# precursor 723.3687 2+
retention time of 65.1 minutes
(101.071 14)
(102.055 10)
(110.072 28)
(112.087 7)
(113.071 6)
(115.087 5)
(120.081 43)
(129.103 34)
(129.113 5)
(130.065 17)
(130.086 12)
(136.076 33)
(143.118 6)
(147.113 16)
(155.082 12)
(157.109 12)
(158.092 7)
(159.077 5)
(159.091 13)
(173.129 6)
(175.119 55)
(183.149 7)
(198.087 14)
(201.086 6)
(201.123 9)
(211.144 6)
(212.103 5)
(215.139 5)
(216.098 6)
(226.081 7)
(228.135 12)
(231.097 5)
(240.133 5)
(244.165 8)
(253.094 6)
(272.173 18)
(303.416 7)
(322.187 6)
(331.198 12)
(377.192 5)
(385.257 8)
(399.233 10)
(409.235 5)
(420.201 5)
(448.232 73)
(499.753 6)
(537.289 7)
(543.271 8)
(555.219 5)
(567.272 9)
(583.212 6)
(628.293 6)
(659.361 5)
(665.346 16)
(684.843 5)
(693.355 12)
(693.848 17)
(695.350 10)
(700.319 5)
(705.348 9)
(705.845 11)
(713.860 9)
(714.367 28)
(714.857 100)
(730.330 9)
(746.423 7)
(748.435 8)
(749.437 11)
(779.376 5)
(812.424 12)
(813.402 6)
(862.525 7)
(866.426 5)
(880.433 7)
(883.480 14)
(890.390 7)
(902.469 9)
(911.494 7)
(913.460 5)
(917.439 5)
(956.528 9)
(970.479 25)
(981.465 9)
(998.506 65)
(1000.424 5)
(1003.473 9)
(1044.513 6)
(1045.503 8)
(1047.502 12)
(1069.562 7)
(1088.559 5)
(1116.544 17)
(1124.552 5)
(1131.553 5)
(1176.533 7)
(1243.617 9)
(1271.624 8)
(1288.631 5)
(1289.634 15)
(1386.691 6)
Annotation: 175.12 = y1, 448.23 = y3, 700.32 = y5, 813.40 = y6, 1047.50 = y8, 1176.53 = y9, 1289.63 = y10, 399.23 = b3, 746.42 = b6, 883.48 = b7, 998.51 = b8, 499.75 = b8^2, 543.27 = b9^2, 1271.62 = b10, 157.11 = y1-18, 158.09 = y1-17, 981.47 = b8-17, 129.11 = a1, 1243.62 = a10, 714.37 = precursor-18^2, 714.86 = precursor-17^2, 253.09 = int HD, 102.06 = imm E, 110.07 = imm H, 112.09 = imm R-17, 120.08 = imm F, 159.09 = imm W
Best hit: RLESFLHDSWR (0.99)
Molecular formula: C65H96N20O18
Monoisotopic mass: 1444.7211 Da
Error: +1.2 ppm
Matched intensity: 46%
Bonds covered: 9 of 10
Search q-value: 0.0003
Protein match: Ribosomal protein uL30-like (RPL7L1, Q6DKI1)
Protein positions: 60-70
Observed mass: 1444.723 Da
Order taken from the database: S4-F5

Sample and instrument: The material is from Homo sapiens. Sample details: material: anti-Flag immunoprecipitate from whole-cell lysate; extract: Flag affinity pull-down, SDS-PAGE gel bands. Cleavage enzyme: trypsin. The mass spectrometer used was Q Exactive HF, with HCD as the fragmentation method.